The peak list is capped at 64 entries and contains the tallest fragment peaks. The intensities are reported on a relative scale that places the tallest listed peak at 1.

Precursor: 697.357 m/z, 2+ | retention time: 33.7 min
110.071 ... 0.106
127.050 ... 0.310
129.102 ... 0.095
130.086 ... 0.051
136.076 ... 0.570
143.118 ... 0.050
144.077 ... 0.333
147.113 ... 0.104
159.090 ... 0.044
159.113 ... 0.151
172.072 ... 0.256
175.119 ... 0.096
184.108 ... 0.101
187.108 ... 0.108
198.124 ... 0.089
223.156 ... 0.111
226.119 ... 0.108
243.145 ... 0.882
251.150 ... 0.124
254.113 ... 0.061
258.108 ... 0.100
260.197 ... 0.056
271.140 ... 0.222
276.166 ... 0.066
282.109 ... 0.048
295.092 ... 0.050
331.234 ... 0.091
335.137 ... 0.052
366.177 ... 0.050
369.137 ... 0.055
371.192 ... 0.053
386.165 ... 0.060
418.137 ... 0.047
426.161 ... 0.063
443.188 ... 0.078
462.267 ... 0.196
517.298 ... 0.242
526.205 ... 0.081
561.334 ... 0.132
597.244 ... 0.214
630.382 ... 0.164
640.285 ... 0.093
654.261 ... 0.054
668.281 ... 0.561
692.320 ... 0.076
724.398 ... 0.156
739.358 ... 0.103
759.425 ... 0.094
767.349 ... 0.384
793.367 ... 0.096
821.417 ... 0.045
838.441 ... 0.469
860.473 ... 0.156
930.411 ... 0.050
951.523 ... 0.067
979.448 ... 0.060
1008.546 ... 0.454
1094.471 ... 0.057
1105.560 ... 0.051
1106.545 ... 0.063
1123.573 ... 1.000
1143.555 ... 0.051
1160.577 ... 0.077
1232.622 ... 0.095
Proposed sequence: (cam)-NVDGINYVSVTR [favoured, 65%]; or another sequence or form [outside chance, 35%]
Annotated peaks: imm Y (136.076); a1 (144.077); internal-VS-CO (159.113); b1 (172.072); y1 (175.119); internal-VS (187.108); a2 (243.145); b2-NH3 (254.113); b2 (271.140); y2 (276.166); b3-NH3 (369.137); b3 (386.165); b4-NH3 (426.161); b4 (443.188); y4 (462.267); y5 (561.334); y6 (724.398); y7-NH3 (821.417); y7 (838.441); y8 (951.523); y9 (1008.546); y10-H2O (1105.560); y10-NH3 (1106.545); y10 (1123.573)

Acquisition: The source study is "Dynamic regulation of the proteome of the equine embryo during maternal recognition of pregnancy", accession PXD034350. The sample was prepared from Equus caballus. Sample conditions: material: embryo (conceptus). Proteolysis: trypsin. Mass spectrometer: Q Exactive HF. Fragmentation method: HCD.